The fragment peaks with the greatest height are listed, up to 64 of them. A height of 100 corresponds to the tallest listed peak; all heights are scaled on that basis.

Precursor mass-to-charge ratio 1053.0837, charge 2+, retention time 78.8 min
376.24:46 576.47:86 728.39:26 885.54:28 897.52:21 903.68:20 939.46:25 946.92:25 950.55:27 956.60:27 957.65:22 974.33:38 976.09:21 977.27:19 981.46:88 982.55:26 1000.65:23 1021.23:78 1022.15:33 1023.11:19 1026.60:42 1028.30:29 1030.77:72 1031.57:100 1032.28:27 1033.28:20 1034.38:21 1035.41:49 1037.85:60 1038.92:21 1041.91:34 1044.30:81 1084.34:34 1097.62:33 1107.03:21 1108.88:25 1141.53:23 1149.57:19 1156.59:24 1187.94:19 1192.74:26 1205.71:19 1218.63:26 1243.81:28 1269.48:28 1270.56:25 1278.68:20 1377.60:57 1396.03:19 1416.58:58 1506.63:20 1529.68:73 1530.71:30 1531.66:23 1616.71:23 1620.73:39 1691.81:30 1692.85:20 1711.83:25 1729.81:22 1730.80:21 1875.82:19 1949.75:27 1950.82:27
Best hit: (tmt)-AIANEC(nem)QANFISIK(tmt)
Conf.: 0.99
Modified residues: a TMT 6/10/11-plex tag on the N-terminus, N-ethylmaleimide on C6 and a TMT 6/10/11-plex tag on K14
Precursor mass error: +6.5 ppm
Share of listed intensity explained: 38%
Bond coverage: 12 of 13
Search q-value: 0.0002
Protein match: Transitional endoplasmic reticulum ATPase (Vcp, Q01853)
Organism: Mus musculus
Measured neutral mass: 2104.153 Da
Labelled peaks:
376.24 → y1
576.47 → y3
728.39 → b5
939.46 → b6-NH3
950.55 → y6
1044.30 → parent-H2O++
1084.34 → b7
1149.57 → y8
1269.48 → b9
1270.56 → b9 iso1
1377.60 → y9
1416.58 → b10
1506.63 → y10
1529.68 → b11
1530.71 → b11 iso1
1616.71 → b12
1620.73 → y11
1691.81 → y12
1692.85 → y12 iso1
1711.83 → b13-H2O
1729.81 → b13
1730.80 → b13 iso1

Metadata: The sample derives from Mus musculus. Proteolytic enzyme: trypsin. Acquired on LTQ Orbitrap Velos with CID. MS2 resolution: low (0.5 m/z tolerance).